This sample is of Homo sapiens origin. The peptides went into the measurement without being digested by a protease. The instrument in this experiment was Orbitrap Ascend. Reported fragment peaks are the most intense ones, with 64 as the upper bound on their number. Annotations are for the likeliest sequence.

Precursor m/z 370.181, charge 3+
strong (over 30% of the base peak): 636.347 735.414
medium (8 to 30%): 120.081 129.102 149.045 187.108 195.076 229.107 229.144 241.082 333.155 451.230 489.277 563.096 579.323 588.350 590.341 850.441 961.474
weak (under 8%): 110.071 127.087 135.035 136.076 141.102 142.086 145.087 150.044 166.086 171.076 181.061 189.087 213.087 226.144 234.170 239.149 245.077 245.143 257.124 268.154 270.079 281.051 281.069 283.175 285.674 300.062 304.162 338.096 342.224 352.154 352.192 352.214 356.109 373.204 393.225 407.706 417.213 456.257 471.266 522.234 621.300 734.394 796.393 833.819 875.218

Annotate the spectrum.
- y1, 166.086
- y3, 451.230
- y4, 579.323
- y5, 636.347
- y6, 735.414
- y7, 850.441
- b7++, 407.706
- y7-NH3++, 417.213
- y8-H2O, 961.474
- b2-H2O, 241.082
- b3-H2O, 356.109
- b7-H2O, 796.393
- int(ED), 245.077
- int(GKR), 342.224
- int(GKRE), 471.266
- imm. F, 120.081

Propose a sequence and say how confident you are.
EEDVGKREF
Match confidence: 0.99
Next best: none

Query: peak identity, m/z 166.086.
The peak at m/z 166.086 belongs to y1, i.e. the last residue (F), charge 1+.

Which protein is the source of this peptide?
Protein MAK16 homolog (MAK16, Q9BXY0), residues 212 to 220.

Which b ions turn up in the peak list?
b7.